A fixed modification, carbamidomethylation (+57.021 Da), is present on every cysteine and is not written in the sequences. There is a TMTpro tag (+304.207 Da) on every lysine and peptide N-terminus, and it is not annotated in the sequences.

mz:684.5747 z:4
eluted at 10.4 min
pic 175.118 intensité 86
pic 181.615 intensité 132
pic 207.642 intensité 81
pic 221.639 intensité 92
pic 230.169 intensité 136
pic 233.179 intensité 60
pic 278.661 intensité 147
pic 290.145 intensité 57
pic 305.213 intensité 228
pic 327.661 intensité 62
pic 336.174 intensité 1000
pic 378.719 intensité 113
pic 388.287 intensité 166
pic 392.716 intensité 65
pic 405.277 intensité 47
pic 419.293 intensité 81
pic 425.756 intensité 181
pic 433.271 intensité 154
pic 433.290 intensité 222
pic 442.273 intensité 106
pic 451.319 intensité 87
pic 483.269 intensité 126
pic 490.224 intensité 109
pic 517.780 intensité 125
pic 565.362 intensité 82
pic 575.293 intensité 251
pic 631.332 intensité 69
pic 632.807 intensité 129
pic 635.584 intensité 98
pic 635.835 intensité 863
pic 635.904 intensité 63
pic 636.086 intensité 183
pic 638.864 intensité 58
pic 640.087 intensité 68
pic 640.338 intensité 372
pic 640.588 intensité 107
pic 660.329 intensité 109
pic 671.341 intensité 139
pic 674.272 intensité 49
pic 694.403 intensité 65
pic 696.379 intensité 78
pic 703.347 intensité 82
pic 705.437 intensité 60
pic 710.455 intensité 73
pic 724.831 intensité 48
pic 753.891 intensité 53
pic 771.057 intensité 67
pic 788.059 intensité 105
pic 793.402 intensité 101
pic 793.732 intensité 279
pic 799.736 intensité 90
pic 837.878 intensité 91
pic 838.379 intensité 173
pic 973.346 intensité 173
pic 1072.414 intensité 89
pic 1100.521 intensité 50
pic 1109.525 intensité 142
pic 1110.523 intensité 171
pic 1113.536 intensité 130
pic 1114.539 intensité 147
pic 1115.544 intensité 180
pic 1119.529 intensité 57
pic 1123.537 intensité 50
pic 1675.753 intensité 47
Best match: QKPES(+79.97)DDDS(+79.97)DRENK
Confidence: 99%
Calculated mass: 2734.2670 Da
Intensity explained: 19%
Cleavages seen: 7 of 13
Protein: Protein IWS1 homolog (IWS1, Q96ST2)
Residues: 325-338
Measured neutral mass: 2734.270 Da
Marked peaks: cleaved tag = 305.213, a1 = 405.277, y4++ = 425.756, b1 = 433.271, b2++ = 433.290, y1 = 451.319, y5++ = 483.269, y6-H3PO4++ = 517.780, y2 = 565.362, y7-H3PO4++ = 575.293, y8-H3PO4++ = 632.807, y3 = 694.403

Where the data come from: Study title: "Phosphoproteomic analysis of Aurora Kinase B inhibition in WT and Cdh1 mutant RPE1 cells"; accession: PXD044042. organism=Homo sapiens. Sample details: strain: RPE1; material: cells; tmt mix: wild type and Cdh1 mutant, barasertib and untreated. For digestion, trypsin was used. Spectra were recorded on Orbitrap Eclipse using HCD fragmentation.